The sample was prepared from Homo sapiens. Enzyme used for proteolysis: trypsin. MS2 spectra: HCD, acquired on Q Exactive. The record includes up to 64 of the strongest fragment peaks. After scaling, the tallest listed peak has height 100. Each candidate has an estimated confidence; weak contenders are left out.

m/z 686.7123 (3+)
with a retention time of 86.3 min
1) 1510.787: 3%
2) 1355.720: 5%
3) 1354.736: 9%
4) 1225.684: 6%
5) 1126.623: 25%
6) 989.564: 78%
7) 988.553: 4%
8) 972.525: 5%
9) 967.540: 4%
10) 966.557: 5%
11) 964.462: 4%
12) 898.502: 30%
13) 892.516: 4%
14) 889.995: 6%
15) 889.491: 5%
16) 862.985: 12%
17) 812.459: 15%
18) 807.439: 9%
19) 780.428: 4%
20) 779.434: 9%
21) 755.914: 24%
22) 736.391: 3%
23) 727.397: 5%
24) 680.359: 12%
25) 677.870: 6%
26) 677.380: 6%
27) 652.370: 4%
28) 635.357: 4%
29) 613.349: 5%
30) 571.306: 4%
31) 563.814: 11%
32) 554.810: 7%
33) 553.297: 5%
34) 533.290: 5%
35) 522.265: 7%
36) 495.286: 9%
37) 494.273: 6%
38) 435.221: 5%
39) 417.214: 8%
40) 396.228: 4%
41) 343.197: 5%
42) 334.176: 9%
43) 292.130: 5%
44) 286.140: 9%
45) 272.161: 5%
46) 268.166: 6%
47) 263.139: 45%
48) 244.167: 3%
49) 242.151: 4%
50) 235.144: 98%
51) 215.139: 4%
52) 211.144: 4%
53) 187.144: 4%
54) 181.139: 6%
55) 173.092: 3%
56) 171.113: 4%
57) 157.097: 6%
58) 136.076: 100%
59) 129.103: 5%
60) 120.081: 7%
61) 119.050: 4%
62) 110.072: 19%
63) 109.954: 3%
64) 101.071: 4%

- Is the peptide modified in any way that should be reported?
  Yes; a heavy SILAC label on R18.

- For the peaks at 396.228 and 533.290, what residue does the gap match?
  The residue matching the gap of 137.062 is histidine (H), residue mass 137.059.

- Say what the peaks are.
  181.139	y1 +R[+6.0201]
396.228	y3 +TN
533.290	y4 +H
680.359	y5 +F
779.434	y6 +V
892.516	y7 +L
989.564	y8 +P
495.286	y8++
1126.623	y9 +H
563.814	y9++
1225.684	y10 +V
613.349	y10++
1354.736	y11 +E
677.870	y11++
755.914	y13++ +GV
812.459	y14++ +L
862.985	y15++ +T
898.502	y16++ +A
263.139	b2 +YV
334.176	b3 +A
435.221	b4 +T
554.810	y9-H2O++
889.491	y16-H2O++
889.995	y16-NH3++
417.214	b4-H2O
235.144	a2
129.103	internal-GV-CO
157.097	internal-GV
171.113	internal-VA
173.092	internal-AT
187.144	internal-TL-CO
211.144	internal-PL
215.139	internal-TL
272.161	internal-VAT
286.140	internal-GVE
343.197	internal-ATLG
110.072	imm H
120.081	imm F
136.076	imm Y

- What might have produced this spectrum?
  YVATLGVEVHPLVFHTNR[+6.0201] (confidence 99%)

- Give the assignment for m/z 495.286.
  m/z 495.286 = y8++; the last 8 residues (PLVFHTNR), charge 2+.

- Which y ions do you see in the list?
  y1, y3, y4, y5, y6, y7, y8, y9, y10, y11, y13, y14, y15 and y16.

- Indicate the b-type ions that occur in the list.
  b2, b3 and b4.